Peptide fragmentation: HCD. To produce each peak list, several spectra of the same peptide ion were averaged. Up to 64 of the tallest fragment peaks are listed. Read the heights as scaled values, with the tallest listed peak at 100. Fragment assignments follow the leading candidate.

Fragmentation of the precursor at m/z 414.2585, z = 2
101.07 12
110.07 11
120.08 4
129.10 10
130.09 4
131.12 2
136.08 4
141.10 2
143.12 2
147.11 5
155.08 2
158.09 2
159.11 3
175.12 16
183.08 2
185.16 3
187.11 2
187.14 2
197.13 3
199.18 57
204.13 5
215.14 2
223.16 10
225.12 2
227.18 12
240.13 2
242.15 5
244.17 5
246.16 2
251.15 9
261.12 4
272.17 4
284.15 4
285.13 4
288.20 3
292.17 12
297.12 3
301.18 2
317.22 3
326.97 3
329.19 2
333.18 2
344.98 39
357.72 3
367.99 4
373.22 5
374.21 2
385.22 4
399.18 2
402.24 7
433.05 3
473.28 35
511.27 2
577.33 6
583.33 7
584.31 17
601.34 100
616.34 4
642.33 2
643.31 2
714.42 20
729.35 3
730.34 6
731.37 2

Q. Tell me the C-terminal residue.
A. Arginine, symbol R.

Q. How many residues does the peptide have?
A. 7 residues in total.

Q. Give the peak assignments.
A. 175.12 y1, 288.20 y2, 402.24 y3, 473.28 y4, 601.34 y5, 714.42 y6, 357.72 y6(2+), 227.18 b2, 158.09 y1-17, 385.22 y3-17, 584.31 y5-17, 199.18 a2, 242.15 internal-LQ, 101.07 immonium Q

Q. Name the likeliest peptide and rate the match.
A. LLQANLR
Confidence: 99%

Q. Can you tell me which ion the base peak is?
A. The signal at m/z 601.34 corresponds to y5, namely the last 5 residues (QANLR), charge 1+.

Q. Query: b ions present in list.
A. b2.